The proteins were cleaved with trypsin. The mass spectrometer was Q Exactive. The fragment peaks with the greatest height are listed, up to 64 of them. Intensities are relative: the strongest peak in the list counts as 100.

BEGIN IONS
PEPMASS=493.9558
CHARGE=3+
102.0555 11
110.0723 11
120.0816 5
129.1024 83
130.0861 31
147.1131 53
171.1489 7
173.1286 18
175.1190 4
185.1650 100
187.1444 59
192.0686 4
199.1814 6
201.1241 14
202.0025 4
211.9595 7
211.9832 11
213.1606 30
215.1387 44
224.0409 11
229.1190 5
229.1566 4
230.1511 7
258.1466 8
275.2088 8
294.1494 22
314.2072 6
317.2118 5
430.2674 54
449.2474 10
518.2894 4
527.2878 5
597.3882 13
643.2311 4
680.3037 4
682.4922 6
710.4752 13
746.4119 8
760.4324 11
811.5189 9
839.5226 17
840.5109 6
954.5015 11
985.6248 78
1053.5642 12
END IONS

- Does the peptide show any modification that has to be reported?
  Modifications to report: none.

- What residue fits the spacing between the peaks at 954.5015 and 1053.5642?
  The gap equals 99.0627 and corresponds to valine (V), which has a residue mass of 99.0684.

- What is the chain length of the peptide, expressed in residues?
  Peptide length = 14 residues.

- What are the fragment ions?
  147.1131 is y1 +K | 275.2088 is y2 +K | 760.4324 is y7 | 449.2474 is y8^2 +H | 954.5015 is y9 +G | 1053.5642 is y10 +V | 527.2878 is y10^2 | 213.1606 is b2 +LV | 314.2072 is b3 +T | 129.1024 is y1-18 | 130.0861 is y1-17 | 518.2894 is y10-18^2 | 185.1650 is a2 | 102.0555 is E immonium | 110.0723 is H immonium

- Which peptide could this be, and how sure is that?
  LVTIVGHGAEEVKK
Conf.: 0.99
Competing matches: nothing close

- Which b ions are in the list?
  b2 and b3.

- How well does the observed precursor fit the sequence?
  Calculation gives m/z 493.9558, hence an error of -0.1 ppm.